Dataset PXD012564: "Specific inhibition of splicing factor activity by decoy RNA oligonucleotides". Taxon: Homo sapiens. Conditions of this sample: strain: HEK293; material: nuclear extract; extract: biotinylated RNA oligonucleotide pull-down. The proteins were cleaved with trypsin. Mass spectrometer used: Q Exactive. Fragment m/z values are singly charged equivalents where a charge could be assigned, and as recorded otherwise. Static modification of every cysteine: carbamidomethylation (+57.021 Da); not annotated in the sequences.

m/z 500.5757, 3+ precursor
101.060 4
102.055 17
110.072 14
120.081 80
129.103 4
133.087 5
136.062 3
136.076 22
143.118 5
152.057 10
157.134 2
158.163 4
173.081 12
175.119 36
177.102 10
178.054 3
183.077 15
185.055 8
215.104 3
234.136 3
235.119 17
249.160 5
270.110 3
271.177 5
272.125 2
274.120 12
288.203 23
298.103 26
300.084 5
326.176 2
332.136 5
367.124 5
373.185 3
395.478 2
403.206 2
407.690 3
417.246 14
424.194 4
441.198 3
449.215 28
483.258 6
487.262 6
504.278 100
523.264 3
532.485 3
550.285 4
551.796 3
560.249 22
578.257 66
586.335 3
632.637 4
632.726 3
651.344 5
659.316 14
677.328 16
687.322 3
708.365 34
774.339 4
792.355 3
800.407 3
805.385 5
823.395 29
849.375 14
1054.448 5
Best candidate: HPDVEVDGFSELR
Probability: 99%
Chemical formula: C65H98N18O23
Theoretical neutral mass: 1498.7052 Da
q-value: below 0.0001
Precursor neutral mass: 1498.705 Da
Labelled peaks: 102.055: immonium E; 110.072: immonium H; 120.081: immonium F; 175.119: y1; 215.104: int. DV; 235.119: b2; 271.177: y2-NH3; 272.125: int. VDG; 288.203: y2; 326.176: y5^2; 332.136: b3-H2O; 417.246: y3; 441.198: int. PDVE; 449.215: b4; 504.278: y4; 560.249: b5-H2O; 578.257: b5; 651.344: y5; 659.316: b6-H2O; 677.328: b6; 708.365: y6; 774.339: b7-H2O; 792.355: b7; 805.385: y7-H2O; 823.395: y7; 849.375: b8